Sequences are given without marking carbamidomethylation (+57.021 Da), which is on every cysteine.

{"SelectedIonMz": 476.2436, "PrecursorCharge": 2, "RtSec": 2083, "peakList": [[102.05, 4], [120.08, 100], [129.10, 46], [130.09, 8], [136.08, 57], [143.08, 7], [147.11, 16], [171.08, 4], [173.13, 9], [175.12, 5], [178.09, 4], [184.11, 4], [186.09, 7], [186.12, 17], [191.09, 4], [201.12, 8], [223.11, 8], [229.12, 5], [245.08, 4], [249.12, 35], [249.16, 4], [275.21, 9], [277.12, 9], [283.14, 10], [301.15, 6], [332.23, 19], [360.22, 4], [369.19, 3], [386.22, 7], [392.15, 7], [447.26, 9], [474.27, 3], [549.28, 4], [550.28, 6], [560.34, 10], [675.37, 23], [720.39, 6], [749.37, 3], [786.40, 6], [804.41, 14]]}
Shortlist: {"FEDLDGKK": 0.99}
Elemental formula: C42H66N10O15
Monoisotopic mass: 950.4709 Da
Precursor mass error: +1.8 ppm
Explained intensity: 69%
From protein: Phosphoglycerate kinase (pgk, Q8RFN7)
Order taken from the database: none
Interpreted peaks:
  120.08 immonium F
  129.10 y1-H2O
  249.12 a2
  675.37 y6
  332.23 y3
  186.12 int. GK
  147.11 y1
  804.41 y7
  560.34 y5
  277.12 b2
  447.26 y4
  275.21 y2
  201.12 int. DL-CO
  130.09 y1-NH3
  392.15 b3
  301.15 int. DGK
  786.40 y7-H2O
  229.12 int. DL
  102.05 immonium E
  245.08 int. ED

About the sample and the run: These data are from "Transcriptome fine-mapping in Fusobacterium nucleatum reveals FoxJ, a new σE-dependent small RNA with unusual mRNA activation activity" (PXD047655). Sample origin: Fusobacterium nucleatum subsp. nucleatum ATCC 23726. Recorded for this sample: strain: ATCC 23726; material: cells; genome: NZ_CP028109.1. Cleaved with trypsin. The measurements used Orbitrap Fusion as the mass spectrometer and HCD for fragmentation.